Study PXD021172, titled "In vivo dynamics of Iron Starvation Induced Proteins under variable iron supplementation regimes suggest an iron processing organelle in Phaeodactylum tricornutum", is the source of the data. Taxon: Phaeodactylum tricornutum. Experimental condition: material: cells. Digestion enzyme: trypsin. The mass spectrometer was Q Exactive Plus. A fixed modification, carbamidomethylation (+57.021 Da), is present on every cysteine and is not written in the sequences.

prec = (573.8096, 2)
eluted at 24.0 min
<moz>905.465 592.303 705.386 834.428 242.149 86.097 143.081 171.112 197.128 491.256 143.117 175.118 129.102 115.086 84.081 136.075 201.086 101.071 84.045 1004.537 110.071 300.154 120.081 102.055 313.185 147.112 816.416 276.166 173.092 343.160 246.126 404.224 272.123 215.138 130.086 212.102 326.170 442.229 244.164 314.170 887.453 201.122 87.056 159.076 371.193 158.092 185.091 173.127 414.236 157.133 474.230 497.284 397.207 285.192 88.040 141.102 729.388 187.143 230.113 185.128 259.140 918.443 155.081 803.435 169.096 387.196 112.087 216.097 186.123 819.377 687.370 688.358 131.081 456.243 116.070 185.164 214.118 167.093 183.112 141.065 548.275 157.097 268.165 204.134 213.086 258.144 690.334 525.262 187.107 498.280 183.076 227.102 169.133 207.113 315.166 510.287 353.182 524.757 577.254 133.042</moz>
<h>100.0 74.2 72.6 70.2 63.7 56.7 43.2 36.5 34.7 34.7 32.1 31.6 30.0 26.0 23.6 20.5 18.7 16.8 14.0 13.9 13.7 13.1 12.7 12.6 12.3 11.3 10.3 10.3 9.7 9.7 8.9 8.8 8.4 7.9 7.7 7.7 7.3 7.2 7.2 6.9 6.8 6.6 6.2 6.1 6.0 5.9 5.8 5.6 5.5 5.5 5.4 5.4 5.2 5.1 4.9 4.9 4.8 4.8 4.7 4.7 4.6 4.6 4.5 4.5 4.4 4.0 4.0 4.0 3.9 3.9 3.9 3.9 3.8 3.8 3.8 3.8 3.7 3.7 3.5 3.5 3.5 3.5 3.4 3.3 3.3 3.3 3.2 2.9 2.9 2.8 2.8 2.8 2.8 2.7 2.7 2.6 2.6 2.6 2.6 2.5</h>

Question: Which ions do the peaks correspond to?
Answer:
y1	175.118
y2	276.166
y3	404.224
y4	491.256
y5	592.303
y6	705.386
y7	834.428
y8	905.465
y9	1004.537
b2	143.081
b3	242.149
b4	313.185
b5	442.229
y1-NH3	158.092
y2-NH3	259.140
y3-NH3	387.196
y4-NH3	474.230
y6-H2O	687.370
y6-NH3	688.358
y7-H2O	816.416
y8-H2O	887.453
a2	115.086
a4	285.192
a5	414.236
internal AV-CO	143.117
internal AV	171.112
internal AE-CO	173.092
internal AE-H2O	183.076
internal LT-CO	187.143
internal LT-H2O	197.128
internal AE	201.086
internal QT-H2O	212.102
internal LT	215.138
internal SQ	216.097
internal QT	230.113
internal VAE	300.154
internal AEL	314.170
internal AVAE	371.193
imm. E-H2O	84.045
imm. L/I	86.097
imm. Q	101.071
imm. E	102.055
imm. R-NH3	112.087

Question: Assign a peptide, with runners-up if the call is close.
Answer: AAVAELTSQTR
Confidence: 99%